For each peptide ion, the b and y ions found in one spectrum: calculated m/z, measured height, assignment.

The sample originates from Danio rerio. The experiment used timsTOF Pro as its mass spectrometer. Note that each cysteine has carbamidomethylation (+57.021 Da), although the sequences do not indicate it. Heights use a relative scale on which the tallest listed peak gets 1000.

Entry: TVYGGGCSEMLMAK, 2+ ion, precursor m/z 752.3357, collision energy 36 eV
201.123 → 528 (b2+)
218.150 → 231 (y2+)
349.190 → 1000 (y3+)
364.187 → 639 (b3+)
421.208 → 83 (b4+)
462.274 → 389 (y4+)
478.230 → 194 (b5+)
535.251 → 269 (b6+)
593.315 → 204 (y5+)
695.282 → 250 (b7+)
722.358 → 315 (y6+)
782.314 → 194 (b8+)
809.390 → 343 (y7+)
911.356 → 83 (b9+)
969.420 → 472 (y8+)
1026.442 → 194 (y9+)
1042.397 → 222 (b10+)
1083.463 → 241 (y10+)
1140.485 → 222 (y11+)
1303.548 → 491 (y12+)

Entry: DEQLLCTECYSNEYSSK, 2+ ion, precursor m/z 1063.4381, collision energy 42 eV
245.077 → 676 (b2+)
321.177 → 912 (y3+)
373.135 → 853 (b3+)
484.240 → 441 (y4+)
486.219 → 1000 (b4+)
599.304 → 427 (b5+)
613.283 → 132 (y5+)
759.334 → 132 (b6+)
814.358 → 147 (y7+)
860.382 → 338 (b7+)
977.421 → 868 (y8+)
989.424 → 147 (b8+)
1312.518 → 132 (b10+)

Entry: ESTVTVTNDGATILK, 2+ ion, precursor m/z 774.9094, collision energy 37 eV
318.130 → 823 (b3+)
417.198 → 387 (b4+)
474.329 → 177 (y4+)
518.246 → 1000 (b5+)
545.366 → 597 (y5+)
602.387 → 161 (y6+)
617.314 → 468 (b6+)
717.414 → 290 (y7+)
831.457 → 645 (y8+)
932.505 → 355 (y9+)
1031.573 → 226 (y10+)
1132.621 → 177 (y11+)
1231.689 → 145 (y12+)

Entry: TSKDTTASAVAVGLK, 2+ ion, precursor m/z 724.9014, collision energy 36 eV
260.197 → 335 (y2+)
317.182 → 135 (b3+)
317.218 → 1000 (y3+)
416.287 → 510 (y4+)
432.209 → 215 (b4+)
487.324 → 420 (y5+)
533.257 → 360 (b5+)
586.392 → 180 (y6+)
634.304 → 305 (b6+)
657.429 → 285 (y7+)
705.341 → 170 (b7+)
744.461 → 265 (y8+)
792.373 → 80 (b8+)
815.499 → 445 (y9+)
863.411 → 125 (b9+)
916.546 → 335 (y10+)
962.479 → 230 (b10+)
1017.594 → 190 (y11+)
1033.516 → 235 (b11+)
1132.584 → 90 (b12+)
1132.621 → 245 (y12+)
1189.606 → 330 (b13+)
1260.716 → 45 (y13+)

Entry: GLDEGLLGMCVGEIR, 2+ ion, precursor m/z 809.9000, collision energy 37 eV
286.140 → 987 (b3+)
415.182 → 553 (b4+)
417.246 → 171 (y3+)
472.204 → 645 (b5+)
474.267 → 237 (y4+)
573.336 → 1000 (y5+)
585.288 → 579 (b6+)
698.372 → 118 (b7+)
733.366 → 303 (y6+)
755.393 → 421 (b8+)
864.407 → 237 (y7+)
886.434 → 303 (b9+)
921.428 → 447 (y8+)
1034.512 → 118 (y9+)
1046.464 → 276 (b10+)
1147.596 → 145 (y10+)
1204.618 → 290 (y11+)

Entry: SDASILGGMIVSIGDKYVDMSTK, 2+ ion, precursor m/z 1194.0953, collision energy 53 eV
274.103 → 581 (b3+)
466.233 → 355 (y4+)
474.219 → 403 (b5+)
581.260 → 758 (y5+)
701.346 → 791 (b8+)
843.392 → 774 (y7+)
971.487 → 306 (y8+)
1086.514 → 1000 (y9+)
1301.677 → 387 (b14+)

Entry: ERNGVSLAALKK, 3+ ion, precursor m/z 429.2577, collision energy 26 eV
229.111 → 103 (b4++)
265.687 → 212 (y5++)
275.208 → 175 (y2+)
286.151 → 63 (b2+)
322.162 → 152 (b6++)
322.229 → 146 (y6++)
365.745 → 175 (y7++)
378.704 → 269 (b7++)
388.292 → 246 (y3+)
400.194 → 155 (b3+)
457.215 → 759 (b4+)
459.329 → 361 (y4+)
530.366 → 1000 (y5+)
556.284 → 264 (b5+)
570.330 → 103 (b11++)
643.316 → 576 (b6+)
643.450 → 404 (y6+)
730.482 → 355 (y7+)
756.400 → 140 (b7+)
827.437 → 60 (b8+)
898.474 → 32 (b9+)

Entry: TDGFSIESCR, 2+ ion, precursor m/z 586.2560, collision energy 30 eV
274.103 → 458 (b3+)
335.150 → 192 (y2+)
421.172 → 175 (b4+)
422.182 → 215 (y3+)
508.204 → 62 (b5+)
551.224 → 311 (y4+)
621.288 → 141 (b6+)
664.308 → 486 (y5+)
751.340 → 1000 (y6+)
898.409 → 198 (y7+)
955.430 → 130 (y8+)
1070.457 → 373 (y9+)

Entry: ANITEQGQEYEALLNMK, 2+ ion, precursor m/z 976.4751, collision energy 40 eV
278.153 → 234 (y2+)
299.171 → 520 (b3+)
392.196 → 662 (y3+)
400.219 → 273 (b4+)
505.280 → 559 (y4+)
529.262 → 1000 (b5+)
618.364 → 974 (y5+)
657.320 → 260 (b6+)
689.401 → 753 (y6+)
714.342 → 338 (b7+)
818.444 → 480 (y7+)
842.400 → 442 (b8+)
971.443 → 480 (b9+)
981.507 → 442 (y8+)
1110.550 → 416 (y9+)
1134.506 → 597 (b10+)
1295.630 → 338 (y11+)
1334.586 → 273 (b12+)
1560.754 → 455 (b14+)
1653.779 → 130 (y14+)

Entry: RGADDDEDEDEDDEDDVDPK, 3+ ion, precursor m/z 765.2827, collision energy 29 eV
244.166 → 333 (y2+)
359.193 → 381 (y3+)
400.194 → 238 (b4+)
437.662 → 690 (b8++)
458.261 → 238 (y4+)
515.221 → 702 (b5+)
524.209 → 607 (y9++)
559.697 → 881 (b10++)
573.288 → 345 (y5+)
624.218 → 476 (b11++)
630.248 → 250 (b6+)
646.244 → 655 (y11++)
688.315 → 143 (y6+)
739.245 → 500 (b13++)
759.290 → 440 (b7+)
803.767 → 714 (b14++)
817.357 → 524 (y7+)
874.317 → 1000 (b8+)
918.794 → 512 (b16++)
932.384 → 345 (y8+)
968.328 → 583 (b17++)
1003.360 → 512 (b9+)
1005.341 → 298 (y17++)
1025.841 → 524 (b18++)
1047.411 → 583 (y9+)
1118.387 → 238 (b10+)
1176.454 → 107 (y10+)
1291.481 → 131 (y11+)

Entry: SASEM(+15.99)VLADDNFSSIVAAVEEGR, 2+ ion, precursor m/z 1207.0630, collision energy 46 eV
361.183 → 720 (y3+)
490.226 → 1000 (y4+)
522.186 → 256 (b5+)
589.294 → 317 (y5+)
621.255 → 293 (b6+)
660.331 → 780 (y6+)
731.368 → 342 (y7+)
734.339 → 110 (b7+)
805.376 → 134 (b8+)
830.437 → 134 (y8+)
920.403 → 122 (b9+)
943.521 → 537 (y9+)
1030.553 → 378 (y10+)
1035.430 → 366 (b10+)
1117.585 → 183 (y11+)
1296.541 → 122 (b12+)
1378.696 → 476 (y13+)

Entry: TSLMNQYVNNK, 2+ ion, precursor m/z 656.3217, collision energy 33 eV
261.156 → 559 (y2+)
302.171 → 676 (b3+)
375.199 → 392 (y3+)
433.212 → 520 (b4+)
474.267 → 1000 (y4+)
547.254 → 892 (b5+)
637.330 → 618 (y5+)
675.313 → 216 (b6+)
765.389 → 323 (y6+)
838.376 → 88 (b7+)
879.432 → 579 (y7+)
1010.472 → 667 (y8+)
1123.556 → 88 (y9+)

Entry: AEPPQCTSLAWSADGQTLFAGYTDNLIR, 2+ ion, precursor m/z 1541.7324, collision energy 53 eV
515.330 → 1000 (y4+)
630.357 → 534 (y5+)
731.405 → 315 (y6+)
951.489 → 205 (y8+)
1055.483 → 521 (b10+)